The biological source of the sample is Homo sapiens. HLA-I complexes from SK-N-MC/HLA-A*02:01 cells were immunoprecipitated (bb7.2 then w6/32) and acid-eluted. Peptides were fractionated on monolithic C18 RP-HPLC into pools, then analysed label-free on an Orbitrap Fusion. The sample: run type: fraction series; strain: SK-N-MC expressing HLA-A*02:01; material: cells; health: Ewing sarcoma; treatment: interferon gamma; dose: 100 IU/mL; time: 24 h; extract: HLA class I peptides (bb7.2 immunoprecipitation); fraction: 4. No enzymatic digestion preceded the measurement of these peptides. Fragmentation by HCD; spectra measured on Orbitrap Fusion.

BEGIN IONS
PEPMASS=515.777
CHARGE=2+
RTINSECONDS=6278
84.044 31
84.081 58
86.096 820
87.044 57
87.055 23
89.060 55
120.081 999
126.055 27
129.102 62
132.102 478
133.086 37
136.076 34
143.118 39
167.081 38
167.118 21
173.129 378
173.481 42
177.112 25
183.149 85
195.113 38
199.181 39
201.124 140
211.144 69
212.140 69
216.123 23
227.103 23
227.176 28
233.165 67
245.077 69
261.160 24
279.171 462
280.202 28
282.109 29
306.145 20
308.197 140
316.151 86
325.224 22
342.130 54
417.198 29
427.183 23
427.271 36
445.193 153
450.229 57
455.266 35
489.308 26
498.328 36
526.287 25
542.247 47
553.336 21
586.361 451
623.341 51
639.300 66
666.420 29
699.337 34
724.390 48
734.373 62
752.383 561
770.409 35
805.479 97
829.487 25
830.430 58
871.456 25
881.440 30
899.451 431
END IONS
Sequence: SLDEPPLFI [99%]
Modified residues: none
Calculated monoisotopic mass: 1029.5383 Da
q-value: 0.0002
Order not shown by the fragments: S1-L2
Explained peaks:
84.044,imm. E-H2O
86.096,imm. L/I
120.081,imm. F
132.102,y1
167.118,int PP-CO
173.129,a2
183.149,int PL-CO
195.113,int PP
201.124,b2
211.144,int PL
227.103,int EP
245.077,int DE
261.160,y2-H2O
279.171,y2
308.197,int PPL
316.151,b3
342.130,int DEP
417.198,a4
427.183,b4-H2O
445.193,b4
455.266,int PPLF
489.308,y4
542.247,b5
586.361,y5
639.300,b6
724.390,a7
734.373,b7-H2O
752.383,b7
830.430,y7
871.456,a8
881.440,b8-H2O
899.451,b8